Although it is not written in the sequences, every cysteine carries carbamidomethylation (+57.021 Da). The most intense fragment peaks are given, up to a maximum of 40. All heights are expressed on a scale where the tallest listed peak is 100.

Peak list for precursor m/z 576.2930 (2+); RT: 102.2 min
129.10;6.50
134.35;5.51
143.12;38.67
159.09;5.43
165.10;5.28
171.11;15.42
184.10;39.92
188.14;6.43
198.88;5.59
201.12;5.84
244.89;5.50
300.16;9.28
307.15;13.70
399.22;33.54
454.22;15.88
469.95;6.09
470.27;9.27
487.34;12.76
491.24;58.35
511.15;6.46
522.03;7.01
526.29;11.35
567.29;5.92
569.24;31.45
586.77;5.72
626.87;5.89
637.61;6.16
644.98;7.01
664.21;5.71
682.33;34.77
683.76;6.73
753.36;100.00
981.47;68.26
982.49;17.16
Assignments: {"y6+": 753.36, "y7+": 981.47, "y7++": 491.24, "a2+": 143.12, "y5+": 682.33, "b3+": 399.22, "y4+": 569.24, "y3+": 454.22, "b2+": 171.11, "y2+": 307.15, "internal K[+100.0160]A": 300.16, "b4+": 470.27, "y1-H2O+": 129.10, "precursor-H2O++": 567.29}
Suggested sequence: GIK[+100.0160]AIDFCK
Reliability: secure, 99%
Other possibilities: n/a
Modifications: succinylation on K3; Chemical formula: C51H82N12O16S; Precursor mass error: +1.9 ppm; Share of listed intensity explained: 71%; Source protein: Large ribosomal subunit protein uL11m (MRPL19, P53875); Organism: Saccharomyces cerevisiae; Neutral mass: 1150.571 Da

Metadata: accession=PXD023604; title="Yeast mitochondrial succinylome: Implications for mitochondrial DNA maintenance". Taxonomy: Saccharomyces cerevisiae. The study maps lysine succinylation of proteins in purified mitochondria of Saccharomyces cerevisiae. Mitoplasts from wild type and an LSC1 deletion strain (succinyl-CoA ligase subunit) were analysed in biological triplicates, with anti-succinyllysine enrichment and a protein background aliquot. Mitoplast proteins acetone-precipitated, reduced, alkylated, trypsin-digested, oxidised with H2O2, C18 SPE; 5% kept for protein background, 95% enriched with anti-succinyllysine antibody resin; LC-MS/MS on LTQ Orbitrap Elite. Recorded for this sample: material: mitochondria (mitoplasts); genotype: wild type; extract: anti-succinyllysine enrichment. Enzyme used for proteolysis: trypsin. Note that the data were acquired on LTQ Orbitrap Elite with HCD fragmentation.